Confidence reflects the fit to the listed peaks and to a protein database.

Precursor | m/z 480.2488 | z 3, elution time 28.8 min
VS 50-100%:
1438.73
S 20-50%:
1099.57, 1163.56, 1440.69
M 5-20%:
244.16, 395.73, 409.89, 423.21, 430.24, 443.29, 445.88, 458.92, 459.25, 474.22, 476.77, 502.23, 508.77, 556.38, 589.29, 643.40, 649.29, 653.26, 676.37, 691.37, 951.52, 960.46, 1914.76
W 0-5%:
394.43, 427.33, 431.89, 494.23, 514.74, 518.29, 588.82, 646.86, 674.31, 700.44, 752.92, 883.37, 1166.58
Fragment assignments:
244.16: y2
443.29: y4
556.38: y5
395.73: y7++
508.77: y9++
1163.56: y10
423.21: b3
649.29: b5
883.37: b7
476.77: y9-CH4SO++
589.29: b10-H2O++
458.92: precursor-CH4SO+++
502.23: internal KM[Oxidation]PE
459.25: precursor-CH4SO+++ isotope
Candidates, best first:
#1 FKM[Oxidation]PEM[Oxidation]SIKAPK 99%
Chemical formula: C64H107N15O18S2
Calculated monoisotopic mass: 1437.7360 Da
Cleavages seen: 6 of 11
Species: Homo sapiens
Measured neutral mass: 1437.725 Da

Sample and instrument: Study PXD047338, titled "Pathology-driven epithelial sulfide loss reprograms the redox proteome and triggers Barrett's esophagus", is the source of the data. Sampled organism(s): Homo sapiens. The study examines protein persulfidation and total proteome changes in esophageal epithelium across healthy squamous, reflux-exposed (GERD) and metaplastic (Barrett's esophagus) tissue from patients. Experimental models altering hydrogen sulfide levels are also used. Digestion enzyme: trypsin. Which instrument? timsTOF Pro 2.